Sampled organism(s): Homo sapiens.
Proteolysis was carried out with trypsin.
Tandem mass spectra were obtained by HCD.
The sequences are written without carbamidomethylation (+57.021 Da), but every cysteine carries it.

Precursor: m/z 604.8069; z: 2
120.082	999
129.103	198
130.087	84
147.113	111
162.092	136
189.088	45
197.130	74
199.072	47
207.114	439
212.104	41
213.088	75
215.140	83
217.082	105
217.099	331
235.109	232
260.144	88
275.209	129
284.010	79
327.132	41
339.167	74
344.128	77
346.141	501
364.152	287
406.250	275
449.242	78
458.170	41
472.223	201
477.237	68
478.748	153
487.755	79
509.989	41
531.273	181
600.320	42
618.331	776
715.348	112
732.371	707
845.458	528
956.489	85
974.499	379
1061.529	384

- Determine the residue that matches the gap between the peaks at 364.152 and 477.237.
  The gap equals 113.085 and corresponds to leucine or isoleucine (L/I), which has a residue mass of 113.084.

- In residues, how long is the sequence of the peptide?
  The peptide has 10 residues.

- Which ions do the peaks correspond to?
  y1 +K (147.113) | y2 +K (275.209) | y3 +M (406.250) | y5 +PD (618.331) | y6 +N (732.371) | y7 +I (845.458) | y8 +E (974.499) | y8^2 (487.755) | y9 +S (1061.529) | y9^2 (531.273) | b2 +FS (235.109) | b3 +E (364.152) | b4 +I (477.237) | y1-H2O (129.103) | y1-NH3 (130.087) | y5-H2O (600.320) | y6-NH3 (715.348) | y8-H2O (956.489) | y8-H2O^2 (478.748) | b2-H2O (217.099) | b3-H2O (346.141) | a2 (207.114) | a4 (449.242) | internal-SE-CO (189.088) | internal-SE-H2O (199.072) | internal-NP (212.104) | internal-PD (213.088) | internal-SE (217.082) | internal-MK (260.144) | internal-NPD (327.132) | internal-PDM (344.128) | internal-NPDM (458.170) | internal-PDMK (472.223) | imm. F (120.082)

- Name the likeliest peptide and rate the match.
  FSEINPDMKK
Match probability: 0.99

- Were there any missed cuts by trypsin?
  Count: 1. Location: after K9.

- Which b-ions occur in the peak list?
  b2, b3 and b4.

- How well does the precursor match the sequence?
  theoretical_mz=604.8026; error=+7.1 ppm.